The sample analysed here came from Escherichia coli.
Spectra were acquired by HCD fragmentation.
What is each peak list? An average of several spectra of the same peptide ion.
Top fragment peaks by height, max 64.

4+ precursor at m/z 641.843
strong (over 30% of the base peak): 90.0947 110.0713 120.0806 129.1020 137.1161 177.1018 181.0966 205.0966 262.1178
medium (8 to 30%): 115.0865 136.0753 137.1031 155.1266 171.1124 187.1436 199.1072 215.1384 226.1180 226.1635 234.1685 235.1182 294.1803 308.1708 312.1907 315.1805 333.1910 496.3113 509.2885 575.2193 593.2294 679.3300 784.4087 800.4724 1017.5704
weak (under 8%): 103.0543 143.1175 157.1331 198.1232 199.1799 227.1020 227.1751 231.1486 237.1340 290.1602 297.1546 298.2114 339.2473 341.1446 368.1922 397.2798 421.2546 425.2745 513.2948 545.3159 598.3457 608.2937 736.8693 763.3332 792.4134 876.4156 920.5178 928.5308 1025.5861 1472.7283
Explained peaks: 155.1266 = y1, 226.1635 = y2, 339.2473 = y3, 598.3457 = y6, 784.4087 = y8, 920.5178 = y9, 1017.5704 = y10, 509.2885 = y10^2, 1472.7283 = y14, 736.8693 = y14^2, 205.0966 = b2, 262.1178 = b3, 137.1161 = y1-H2O, 177.1018 = a2, 143.1175 = internal AV-CO, 171.1124 = internal AV, 181.0966 = internal PT-H2O, 187.1436 = internal TL-CO, 199.1072 = internal PT, 199.1799 = internal LI-CO, 215.1384 = internal TL, 227.1020 = internal PE, 227.1751 = internal LI, 234.1685 = internal PK(+8), 235.1182 = internal HP, 237.1340 = internal VH, 294.1803 = internal PTL-H2O, 298.2114 = internal LIA, 308.1708 = internal AVH, 312.1907 = internal PTL, 341.1446 = internal PEN, 397.2798 = internal LIAV, 421.2546 = internal IAVH, 425.2745 = internal PTLI, 496.3113 = internal PTLIA, 608.2937 = internal PK(+8)GEGM, 110.0713 = imm(H), 120.0806 = imm(F)
Sequence: GFGVPTLIAVHPENDPK(+8)GEGMAIAK(+8) (good)
Mods: a heavy SILAC label on K17 and a heavy SILAC label on K25 | Calculated mass: 2563.3439 Da | Matched intensity: 71% | Taxon: Escherichia coli | Order taken from the database: G1-F2, V4-H11, P12-D15, G18-E19, G20-A22